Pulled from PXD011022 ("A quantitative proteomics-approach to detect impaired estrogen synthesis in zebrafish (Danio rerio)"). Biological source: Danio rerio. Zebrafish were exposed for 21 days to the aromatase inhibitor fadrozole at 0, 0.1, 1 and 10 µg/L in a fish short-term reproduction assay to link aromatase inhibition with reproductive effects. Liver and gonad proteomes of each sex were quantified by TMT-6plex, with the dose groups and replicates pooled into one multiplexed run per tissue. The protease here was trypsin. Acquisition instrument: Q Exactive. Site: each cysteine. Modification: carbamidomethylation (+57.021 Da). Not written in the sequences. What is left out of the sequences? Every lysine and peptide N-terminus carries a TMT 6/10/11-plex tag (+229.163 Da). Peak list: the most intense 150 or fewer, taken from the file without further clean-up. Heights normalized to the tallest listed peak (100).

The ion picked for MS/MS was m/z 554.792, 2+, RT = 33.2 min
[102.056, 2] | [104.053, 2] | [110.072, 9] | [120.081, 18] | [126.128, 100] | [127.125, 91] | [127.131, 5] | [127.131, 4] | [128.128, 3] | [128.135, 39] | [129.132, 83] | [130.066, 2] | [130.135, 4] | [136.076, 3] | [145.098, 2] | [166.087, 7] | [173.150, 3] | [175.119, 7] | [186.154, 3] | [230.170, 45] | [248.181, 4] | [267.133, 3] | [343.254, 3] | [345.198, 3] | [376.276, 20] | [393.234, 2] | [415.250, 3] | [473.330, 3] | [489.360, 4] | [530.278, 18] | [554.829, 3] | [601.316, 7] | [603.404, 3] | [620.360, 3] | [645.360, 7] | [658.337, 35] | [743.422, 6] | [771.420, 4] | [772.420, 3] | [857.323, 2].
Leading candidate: GQDAGIATF (high)
Share of listed intensity explained: 84%
Precursor neutral mass: 1107.569 Da
Specificity: one end was not made by the enzyme
Peak identities: y1 (166.087), y2 (267.133), b2 (415.250), b3 (530.278), b4 (601.316), b5 (658.337), b6 (771.420), a6 (743.422), F immonium (120.081), cleaved tag (230.170), reporter ion (126.128), reporter ion (127.125), reporter ion (127.131), reporter ion (127.131), reporter ion (128.128), reporter ion (128.135), reporter ion (129.132), reporter ion (130.135), b6 iso1 (772.420)